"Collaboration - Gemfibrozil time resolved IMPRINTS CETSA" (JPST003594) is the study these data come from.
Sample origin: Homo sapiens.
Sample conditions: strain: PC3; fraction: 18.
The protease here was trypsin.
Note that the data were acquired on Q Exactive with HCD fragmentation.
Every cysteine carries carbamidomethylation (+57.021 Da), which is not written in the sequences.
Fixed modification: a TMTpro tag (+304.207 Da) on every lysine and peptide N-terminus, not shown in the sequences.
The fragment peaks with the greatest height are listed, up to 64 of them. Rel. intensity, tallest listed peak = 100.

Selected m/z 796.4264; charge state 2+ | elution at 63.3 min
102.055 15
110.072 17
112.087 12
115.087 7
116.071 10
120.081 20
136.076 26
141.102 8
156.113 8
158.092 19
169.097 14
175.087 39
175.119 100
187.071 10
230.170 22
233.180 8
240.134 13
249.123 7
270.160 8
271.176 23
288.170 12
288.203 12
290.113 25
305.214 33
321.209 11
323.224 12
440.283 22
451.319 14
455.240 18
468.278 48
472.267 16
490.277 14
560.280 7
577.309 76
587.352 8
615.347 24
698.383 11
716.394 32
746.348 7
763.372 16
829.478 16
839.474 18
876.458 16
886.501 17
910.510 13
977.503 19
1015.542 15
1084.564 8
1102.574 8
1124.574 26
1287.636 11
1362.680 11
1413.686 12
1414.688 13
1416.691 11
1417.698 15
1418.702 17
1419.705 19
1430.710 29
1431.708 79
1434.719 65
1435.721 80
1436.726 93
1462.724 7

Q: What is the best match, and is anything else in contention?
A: YFTLGESW(ox)LR
ID confidence: 0.90
Not ruled out: none

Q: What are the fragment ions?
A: 175.119 [y1], 288.203 [y2], 490.277 [y3], 577.309 [y4], 763.372 [y6], 876.458 [y7], 977.503 [y8], 1124.574 [y9], 468.278 [b1], 615.347 [b2], 716.394 [b3], 829.478 [b4], 886.501 [b5], 1015.542 [b6], 1102.574 [b7], 158.092 [y1-NH3], 271.176 [y2-NH3], 472.267 [y3-H2O], 560.280 [y4-NH3], 746.348 [y6-NH3], 698.383 [b3-H2O], 1084.564 [b7-H2O], 440.283 [a1], 587.352 [a2], 187.071 [GE internal], 249.123 [FT internal], 290.113 [SW(ox) internal], 102.055 [Imm-E], 112.087 [Imm-R-NH3], 120.081 [Imm-F], 136.076 [Imm-Y], 305.214 [tag ion]

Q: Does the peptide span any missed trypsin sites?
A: Count: 0.